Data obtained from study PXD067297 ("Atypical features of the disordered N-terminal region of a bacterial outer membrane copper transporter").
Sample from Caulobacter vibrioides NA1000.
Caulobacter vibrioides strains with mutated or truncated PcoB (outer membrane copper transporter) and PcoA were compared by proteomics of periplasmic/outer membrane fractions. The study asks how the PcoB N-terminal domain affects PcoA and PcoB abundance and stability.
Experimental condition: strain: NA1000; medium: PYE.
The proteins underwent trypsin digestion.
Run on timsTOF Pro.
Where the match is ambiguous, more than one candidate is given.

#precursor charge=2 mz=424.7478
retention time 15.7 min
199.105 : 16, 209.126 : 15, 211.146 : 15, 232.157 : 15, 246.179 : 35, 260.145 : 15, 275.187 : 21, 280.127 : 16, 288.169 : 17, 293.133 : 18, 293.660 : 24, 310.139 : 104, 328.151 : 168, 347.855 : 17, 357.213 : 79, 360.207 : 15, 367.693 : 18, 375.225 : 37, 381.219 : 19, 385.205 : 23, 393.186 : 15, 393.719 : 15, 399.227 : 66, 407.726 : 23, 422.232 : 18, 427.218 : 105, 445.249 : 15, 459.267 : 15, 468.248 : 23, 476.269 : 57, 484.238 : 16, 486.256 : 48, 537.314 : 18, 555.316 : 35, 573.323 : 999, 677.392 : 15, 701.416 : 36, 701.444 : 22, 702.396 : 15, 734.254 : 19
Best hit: FKPTEVK
How sure: 0.99
PTMs: none; Calculated mass: 847.4804 Da; Mass error: +0.8 ppm; From protein: Ribonucleoside-diphosphate reductase subunit beta (CCNA_00261, A0A0H3C4U9); Taxon: Caulobacter vibrioides; Precursor neutral mass: 847.481 Da; Cleavage: one end was not made by the enzyme; Residues the ladder does not order: V6-K7
Fragment matches: 199.105 [internal-PT], 246.179 [y2], 310.139 [internal-PTE-H2O], 328.151 [internal-PTE], 357.213 [y3-H2O], 375.225 [y3], 427.218 [internal-PTEV], 476.269 [y4], 555.316 [y5-H2O], 573.323 [y5], 701.416 [y6]